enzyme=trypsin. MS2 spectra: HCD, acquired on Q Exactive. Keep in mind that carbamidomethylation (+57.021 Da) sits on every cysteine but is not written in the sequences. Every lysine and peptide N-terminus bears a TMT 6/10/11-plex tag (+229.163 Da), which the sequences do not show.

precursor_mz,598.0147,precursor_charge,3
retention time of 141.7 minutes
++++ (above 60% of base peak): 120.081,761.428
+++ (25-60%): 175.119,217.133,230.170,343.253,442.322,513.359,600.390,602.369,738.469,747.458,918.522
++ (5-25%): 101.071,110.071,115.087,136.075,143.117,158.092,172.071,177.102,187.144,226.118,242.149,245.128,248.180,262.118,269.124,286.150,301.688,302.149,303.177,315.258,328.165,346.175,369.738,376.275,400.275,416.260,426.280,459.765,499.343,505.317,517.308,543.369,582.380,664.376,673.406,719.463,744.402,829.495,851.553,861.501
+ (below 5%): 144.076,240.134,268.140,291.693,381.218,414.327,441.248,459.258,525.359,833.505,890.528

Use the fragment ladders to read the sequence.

A precursor at m/z 598.0147 with charge 3+ means a neutral mass of 1791.022 Da.

Stepping through the y ions from the C-terminus, beginning from water plus a proton (19.018):
y1 175.119: +156.101 = R
y2 303.177: +128.058 = Q
y3 416.260: +113.083 = L/I
y4 517.308: +101.048 = T
y5 664.376: +147.068 = F
y6 761.428: +97.052 = P
From the final y ion to the full peptide (MH+): 1030.60 = a gap of unknown composition

b ladder from the N-terminus, baseline proton = 1.007:
b1 343.253: +342.246 = L/I with the terminal +229.16
b2 442.322: +99.069 = V
b3 543.369: +101.047 = T
b4 600.390: +57.021 = G
b5 747.458: +147.068 = F
b6 861.501: +114.043 = N
b7 918.522: +57.021 = G

b 918.522 plus y 761.428 differs from the neutral mass plus two protons by 113.09 = L/I

The spectrum is assigned to IVTGFNGIPFTIQR, calculated mass 1791.025 Da. Caveat: nothing in these steps tells L from I.

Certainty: 99%
Explained peaks:
101.07 immonium Q
120.08 immonium F
144.08 NG-28 internal
158.09 y1-17
172.07 NG internal
175.12 y1
217.13 PF-28 internal
230.17 tag ion
242.15 IQ internal
245.13 PF internal
262.12 FN internal
286.15 y2-17
303.18 y2
315.26 a1
328.17 PFT-18 internal
343.25 b1
346.18 PFT internal
381.22 y6^2
414.33 a2
416.26 y3
442.32 b2
459.26 IPFT internal
517.31 y4
525.36 b3-18
543.37 b3
582.38 b4-18
600.39 b4
664.38 y5
719.46 a5
744.40 y6-17
747.46 b5
761.43 y6
833.51 a6
861.50 b6
890.53 a7
918.52 b7
Probably co-isolated: GLIPQLIGVAPEK/3 at m/z 598.38, with y1 376.28, b2 400.28, y2 505.32, b3 513.36, y3 602.37, y4 673.41, b5 738.47, y6 829.50, b6 851.55